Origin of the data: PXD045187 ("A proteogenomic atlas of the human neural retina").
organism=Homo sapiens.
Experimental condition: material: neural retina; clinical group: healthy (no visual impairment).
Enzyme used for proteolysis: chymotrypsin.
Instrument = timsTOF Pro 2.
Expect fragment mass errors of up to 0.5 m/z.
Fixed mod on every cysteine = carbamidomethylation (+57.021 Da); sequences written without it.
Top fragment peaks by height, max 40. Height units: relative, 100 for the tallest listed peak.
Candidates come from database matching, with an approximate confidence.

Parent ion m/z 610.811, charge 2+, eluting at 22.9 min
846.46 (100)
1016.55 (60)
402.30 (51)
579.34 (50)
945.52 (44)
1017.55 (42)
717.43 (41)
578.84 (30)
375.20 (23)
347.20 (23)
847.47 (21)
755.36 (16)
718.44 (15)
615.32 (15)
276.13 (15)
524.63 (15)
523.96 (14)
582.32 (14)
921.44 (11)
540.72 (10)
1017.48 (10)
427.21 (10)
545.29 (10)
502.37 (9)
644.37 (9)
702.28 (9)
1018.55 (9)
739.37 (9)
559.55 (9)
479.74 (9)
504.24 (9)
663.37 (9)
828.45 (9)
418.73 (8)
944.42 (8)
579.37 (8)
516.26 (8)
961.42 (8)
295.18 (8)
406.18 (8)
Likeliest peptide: GM(+15.99)AVEDTVAAKL (0.99)
Mods: oxidation on M2; Monoisotopic mass: 1219.6118 Da; Matched intensity: 59%; Protein match: Ketimine reductase mu-crystallin (CRYM, Q14894); Protein positions: 294-305; Organism: Homo sapiens; Observed mass: 1219.607 Da
Labelled peaks: 276.13 b3, 347.20 a4, 375.20 b4, 402.30 y4, 504.24 b5, 545.29 b11++, 582.32 y11++, 702.28 b7-H2O, 717.43 y7, 718.44 y7 13C, 828.45 y8-H2O, 846.46 y8, 847.47 y8 13C, 945.52 y9, 961.42 b10, 1016.55 y10, 1017.48 y10 13C